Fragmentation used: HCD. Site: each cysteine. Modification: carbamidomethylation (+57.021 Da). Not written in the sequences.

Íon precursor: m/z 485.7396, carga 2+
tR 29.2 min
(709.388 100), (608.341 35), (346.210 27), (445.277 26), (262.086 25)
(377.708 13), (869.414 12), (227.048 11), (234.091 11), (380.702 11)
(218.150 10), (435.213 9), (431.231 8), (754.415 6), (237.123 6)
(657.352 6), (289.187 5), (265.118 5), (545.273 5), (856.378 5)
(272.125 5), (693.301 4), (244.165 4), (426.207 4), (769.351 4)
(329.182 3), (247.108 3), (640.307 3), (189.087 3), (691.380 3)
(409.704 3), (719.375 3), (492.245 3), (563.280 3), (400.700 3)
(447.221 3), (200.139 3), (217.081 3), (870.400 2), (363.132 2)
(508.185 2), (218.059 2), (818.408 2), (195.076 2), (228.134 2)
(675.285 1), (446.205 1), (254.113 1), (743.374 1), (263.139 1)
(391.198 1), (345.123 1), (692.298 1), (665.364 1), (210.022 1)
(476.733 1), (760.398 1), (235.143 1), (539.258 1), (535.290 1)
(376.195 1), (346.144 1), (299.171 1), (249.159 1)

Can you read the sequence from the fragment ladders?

Precursor m/z 485.7396, charge 2+, neutral mass 969.465 Da.

We read the y series from the C-terminus, starting from water plus a proton (19.018):
y2 218.150: +199.132 = a mass that would fit A + K
y3 289.187: +71.037 = A
y4 346.210: +57.023 = G
y5 445.277: +99.067 = V
y6 608.341: +163.064 = Y
y7 709.388: +101.047 = T
y8 869.414: +160.026 = C(+57.02)
Delta mass, final y ion to intact peptide (MH+): 101.06 = T

b ladder from the N-terminus, baseline proton = 1.007:
b2 262.086: +261.079 = a mass that would fit C(+57.02) + T, or M(+15.99) + N
b3 363.132: +101.046 = T

What the steps support is TCTYVGA[gap 199.132]; they leave the rest open.

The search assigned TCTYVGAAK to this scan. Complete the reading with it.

AK weighs 199.132, for the gap of 199.132.
Its calculated mass is 969.459 Da, and the precursor gives 969.465.

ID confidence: confident
Interpreted peaks: 709.388 (y7), 608.341 (y6), 346.210 (y4), 445.277 (y5), 262.086 (b2), 869.414 (y8), 234.091 (a2), 218.150 (y2), 435.213 (y8^2+), 237.123 (int(TY-CO)), 289.187 (y3), 265.118 (int(TY)), 426.207 (y8-H2O^2+), 329.182 (y4-NH3), 247.108 (int(TY-H2O)), 691.380 (y7-H2O), 200.139 (y2-H2O), 363.132 (b3), 508.185 (b4-H2O), 228.134 (int(VGA)), 263.139 (int(YV)), 391.198 (int(YVGA)), 345.123 (b3-H2O), 476.733 (precursor-H2O^2+), 235.143 (int(YV-CO)), 299.171 (int(VGAA))